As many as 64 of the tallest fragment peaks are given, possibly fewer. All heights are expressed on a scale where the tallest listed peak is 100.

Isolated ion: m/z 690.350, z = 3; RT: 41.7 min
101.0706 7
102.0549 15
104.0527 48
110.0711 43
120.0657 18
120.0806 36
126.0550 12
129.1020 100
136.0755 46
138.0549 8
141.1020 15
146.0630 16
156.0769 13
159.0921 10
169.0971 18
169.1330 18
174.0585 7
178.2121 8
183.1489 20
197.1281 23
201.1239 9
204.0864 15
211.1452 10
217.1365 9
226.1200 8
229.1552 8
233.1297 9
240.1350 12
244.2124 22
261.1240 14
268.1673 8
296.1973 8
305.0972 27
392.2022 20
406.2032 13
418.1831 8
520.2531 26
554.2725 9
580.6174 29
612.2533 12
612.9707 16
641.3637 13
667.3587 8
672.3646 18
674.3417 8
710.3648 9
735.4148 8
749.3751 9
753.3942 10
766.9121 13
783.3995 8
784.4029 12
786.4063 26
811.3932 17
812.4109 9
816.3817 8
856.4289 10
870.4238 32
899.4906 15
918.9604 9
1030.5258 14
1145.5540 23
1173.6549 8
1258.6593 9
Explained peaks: M immonium 104.05, H immonium 110.07, b14(2+) 870.42, b2 305.10, b8(2+) 520.25, y7 786.41, y10 1145.55, y1 120.07, b6 811.39, a1 146.06, y1-H2O 102.05, y8 899.49, y9 1030.53, b6(2+) 406.20, y13-H2O(2+) 753.39, b15(2+) 918.96, y11 1258.66, a6 783.40, b5 674.34, b3 418.18, b1 174.06, Q immonium 101.07
Best match: [+42.0106]-MMLKQHLDMIGRNEPIT (prob. 99%)
Molecular formula: C88H149N25O26S3
Share of listed intensity explained: 37%
Backbone bonds with an ion: 12 of 16
From protein: Uncharacterized protein LOC103524647 isoform X1 (LOC103524647, A0A1S3DUM4)
Residues: 1-17
Order not fixed by the main ion series: K4-Q5, G11-E14

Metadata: Organism: Diaphorina citri. Digestion enzyme: none used. Instrument of acquisition: Orbitrap Fusion Lumos.